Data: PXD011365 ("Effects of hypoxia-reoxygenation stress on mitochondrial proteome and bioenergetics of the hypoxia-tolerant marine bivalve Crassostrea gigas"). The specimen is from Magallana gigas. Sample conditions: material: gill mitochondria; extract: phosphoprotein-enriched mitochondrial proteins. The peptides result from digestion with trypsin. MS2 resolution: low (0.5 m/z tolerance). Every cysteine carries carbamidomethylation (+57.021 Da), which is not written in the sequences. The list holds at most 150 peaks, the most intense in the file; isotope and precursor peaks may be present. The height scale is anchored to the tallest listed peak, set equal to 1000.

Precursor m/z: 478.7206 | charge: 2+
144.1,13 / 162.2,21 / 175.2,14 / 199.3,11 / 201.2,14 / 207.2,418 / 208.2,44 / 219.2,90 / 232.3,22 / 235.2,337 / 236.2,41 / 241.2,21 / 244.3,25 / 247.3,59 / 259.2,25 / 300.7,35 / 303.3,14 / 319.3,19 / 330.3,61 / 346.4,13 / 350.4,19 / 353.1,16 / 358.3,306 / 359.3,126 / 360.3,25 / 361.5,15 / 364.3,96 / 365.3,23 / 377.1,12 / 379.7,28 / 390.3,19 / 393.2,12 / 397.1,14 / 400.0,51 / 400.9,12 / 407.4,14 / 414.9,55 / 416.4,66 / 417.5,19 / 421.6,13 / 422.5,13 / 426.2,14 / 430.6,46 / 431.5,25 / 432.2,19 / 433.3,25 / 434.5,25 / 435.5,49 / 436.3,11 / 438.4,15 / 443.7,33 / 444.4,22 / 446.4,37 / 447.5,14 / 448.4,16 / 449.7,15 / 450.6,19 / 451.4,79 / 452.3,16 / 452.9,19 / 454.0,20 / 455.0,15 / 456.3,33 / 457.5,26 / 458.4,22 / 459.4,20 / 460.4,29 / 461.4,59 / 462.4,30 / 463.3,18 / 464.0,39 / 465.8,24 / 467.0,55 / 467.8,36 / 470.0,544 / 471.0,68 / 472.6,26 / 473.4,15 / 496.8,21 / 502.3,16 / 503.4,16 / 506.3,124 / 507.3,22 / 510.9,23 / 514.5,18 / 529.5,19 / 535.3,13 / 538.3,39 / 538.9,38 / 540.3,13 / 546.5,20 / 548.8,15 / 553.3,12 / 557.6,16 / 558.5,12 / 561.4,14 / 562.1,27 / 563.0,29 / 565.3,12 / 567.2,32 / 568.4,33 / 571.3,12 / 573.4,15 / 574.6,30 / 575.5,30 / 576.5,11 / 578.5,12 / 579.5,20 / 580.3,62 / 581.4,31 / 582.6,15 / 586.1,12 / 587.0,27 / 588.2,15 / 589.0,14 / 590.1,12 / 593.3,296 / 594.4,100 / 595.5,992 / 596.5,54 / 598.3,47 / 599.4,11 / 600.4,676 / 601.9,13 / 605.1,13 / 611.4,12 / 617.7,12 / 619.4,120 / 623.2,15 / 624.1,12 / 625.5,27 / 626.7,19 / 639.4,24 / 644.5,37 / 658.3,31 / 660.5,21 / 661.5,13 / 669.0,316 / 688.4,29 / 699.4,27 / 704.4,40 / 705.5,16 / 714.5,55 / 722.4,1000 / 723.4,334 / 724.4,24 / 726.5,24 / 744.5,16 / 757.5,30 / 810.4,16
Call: SFESFPDK
ID confidence: very strong
Other contenders: none close
Elemental formula: C44H61N9O15; Theoretical neutral mass: 955.4287 Da; Precursor error: -2.2 ppm; Bonds covered: 4 of 7; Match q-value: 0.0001; Order taken from the database: S1-F2, P6-K8
Fragment assignments:
- 722.4: y6
- 470.0: p-H2O(2+)
- 207.2: a2
- 235.2: b2
- 723.4: y6 M+1
- 593.3: y5
- 506.3: y4
- 594.4: y5 M+1
- 364.3: b3
- 580.3: b5-H2O
- 598.3: b5
- 704.4: y6-H2O
- 581.4: b5-H2O M+1
- 365.3: b3 M+1
- 507.3: y4 M+1
- 705.5: y6-H2O M+1
- 599.4: b5 M+1